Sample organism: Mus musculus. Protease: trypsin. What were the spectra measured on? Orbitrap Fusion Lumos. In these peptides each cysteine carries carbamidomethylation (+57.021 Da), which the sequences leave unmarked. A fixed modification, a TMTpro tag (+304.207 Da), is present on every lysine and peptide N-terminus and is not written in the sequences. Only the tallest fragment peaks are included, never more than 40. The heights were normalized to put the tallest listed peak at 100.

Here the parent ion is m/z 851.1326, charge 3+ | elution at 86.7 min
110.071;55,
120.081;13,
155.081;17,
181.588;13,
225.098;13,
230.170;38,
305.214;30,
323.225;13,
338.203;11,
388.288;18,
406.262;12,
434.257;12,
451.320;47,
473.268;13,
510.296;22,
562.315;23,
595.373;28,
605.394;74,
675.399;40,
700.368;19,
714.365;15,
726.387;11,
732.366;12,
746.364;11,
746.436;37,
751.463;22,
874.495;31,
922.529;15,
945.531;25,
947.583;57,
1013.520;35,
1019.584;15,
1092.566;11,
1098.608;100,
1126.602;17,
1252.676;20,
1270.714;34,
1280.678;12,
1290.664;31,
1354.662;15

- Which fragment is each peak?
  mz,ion
451.320,y1 +K
595.373,y3 +GS
751.463,y5 +GV
947.583,y7 +PV
434.257,b1 +E
562.315,b2 +Q
675.399,b3 +L
746.436,b4 +A
874.495,b5 +Q
945.531,b6 +A
1092.566,b7 +M[+15.9949]
1354.662,b9 +FD
746.364,b10++ +H
1290.664,b9-CH4SO
406.262,a1
110.071,imm. H
120.081,imm. F
305.214,tag ion

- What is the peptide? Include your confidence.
  EQLAQAM[+15.9949]FDHIPVGVGSK (firm)

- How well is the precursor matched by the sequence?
  Since the calculated m/z is 851.1327, the error works out to -0.1 ppm.